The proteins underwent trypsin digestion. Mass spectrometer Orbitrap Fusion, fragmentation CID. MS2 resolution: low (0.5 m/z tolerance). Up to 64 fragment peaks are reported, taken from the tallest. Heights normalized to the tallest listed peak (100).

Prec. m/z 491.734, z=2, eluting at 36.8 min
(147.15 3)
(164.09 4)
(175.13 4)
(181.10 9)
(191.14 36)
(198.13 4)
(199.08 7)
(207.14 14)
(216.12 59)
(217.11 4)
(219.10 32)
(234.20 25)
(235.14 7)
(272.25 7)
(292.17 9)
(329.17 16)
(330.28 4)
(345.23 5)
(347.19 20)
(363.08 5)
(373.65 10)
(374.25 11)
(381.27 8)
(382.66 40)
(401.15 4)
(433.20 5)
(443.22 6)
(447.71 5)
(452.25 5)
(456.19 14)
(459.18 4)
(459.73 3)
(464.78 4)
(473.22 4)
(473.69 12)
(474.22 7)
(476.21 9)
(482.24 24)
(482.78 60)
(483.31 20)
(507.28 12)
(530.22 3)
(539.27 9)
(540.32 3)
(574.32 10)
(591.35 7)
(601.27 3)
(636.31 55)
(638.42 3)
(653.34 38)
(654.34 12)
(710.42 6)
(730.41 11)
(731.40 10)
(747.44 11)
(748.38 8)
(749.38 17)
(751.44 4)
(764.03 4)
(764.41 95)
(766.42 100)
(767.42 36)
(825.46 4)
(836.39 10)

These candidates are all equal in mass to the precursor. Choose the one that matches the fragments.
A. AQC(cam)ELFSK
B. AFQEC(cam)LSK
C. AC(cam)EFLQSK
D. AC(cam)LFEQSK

It is B, AFQEC(cam)LSK.

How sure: high
Matched peaks: 147.15 (y1), 191.14 (a2), 216.12 (y2-H2O), 219.10 (b2), 234.20 (y2), 329.17 (b3-H2O), 347.19 (b3 or y3), 382.66 (y6++), 456.19 (y7++), 459.18 (b4-NH3), 476.21 (b4), 482.78 (p-H2O++), 507.28 (y4), 636.31 (y5), 747.44 (y6-NH3), 749.38 (b6), 764.41 (y6), 836.39 (b7)